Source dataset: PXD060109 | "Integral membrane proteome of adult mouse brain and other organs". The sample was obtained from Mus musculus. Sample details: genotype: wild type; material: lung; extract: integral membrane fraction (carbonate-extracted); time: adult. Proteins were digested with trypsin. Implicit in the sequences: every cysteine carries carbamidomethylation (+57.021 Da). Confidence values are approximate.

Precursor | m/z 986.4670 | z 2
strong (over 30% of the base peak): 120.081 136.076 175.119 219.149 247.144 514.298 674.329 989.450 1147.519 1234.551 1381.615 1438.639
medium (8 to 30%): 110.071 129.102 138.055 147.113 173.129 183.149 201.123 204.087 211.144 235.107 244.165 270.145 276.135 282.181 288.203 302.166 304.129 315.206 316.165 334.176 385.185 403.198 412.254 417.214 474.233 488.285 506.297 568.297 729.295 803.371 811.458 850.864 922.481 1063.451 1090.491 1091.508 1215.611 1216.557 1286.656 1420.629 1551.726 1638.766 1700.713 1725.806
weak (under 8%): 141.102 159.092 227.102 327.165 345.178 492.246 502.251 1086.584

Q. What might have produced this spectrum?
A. VFSSLGFSGTWECPELR (99%)

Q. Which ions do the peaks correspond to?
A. 175.119 -> y1, 288.203 -> y2, 514.298 -> y4, 674.329 -> y5, 803.371 -> y6, 989.450 -> y7, 1090.491 -> y8, 1147.519 -> y9, 1234.551 -> y10, 1381.615 -> y11, 1438.639 -> y12, 1551.726 -> y13, 1638.766 -> y14, 247.144 -> b2, 334.176 -> b3, 1420.629 -> y12-H2O, 316.165 -> b3-H2O, 403.198 -> b4-H2O, 219.149 -> a2, 173.129 -> int(SL-CO), 201.123 -> int(SL), 227.102 -> int(PE), 235.107 -> int(FS), 345.178 -> int(SSLG), 120.081 -> immonium F, 159.092 -> immonium W

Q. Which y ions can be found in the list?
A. y1, y2, y4, y5, y6, y7, y8, y9, y10, y11, y12, y13 and y14.

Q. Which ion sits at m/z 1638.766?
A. That peak, m/z 1638.766, is y14: the last 14 residues (SLGFSGTWECPELR), charge 1+.

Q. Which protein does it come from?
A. Cytochrome P450 20A1 (Cyp20a1, Q8BKE6), residues 397 to 413.

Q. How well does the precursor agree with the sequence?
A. Compared with the calculated m/z (986.4671), the error amounts to -0.1 ppm.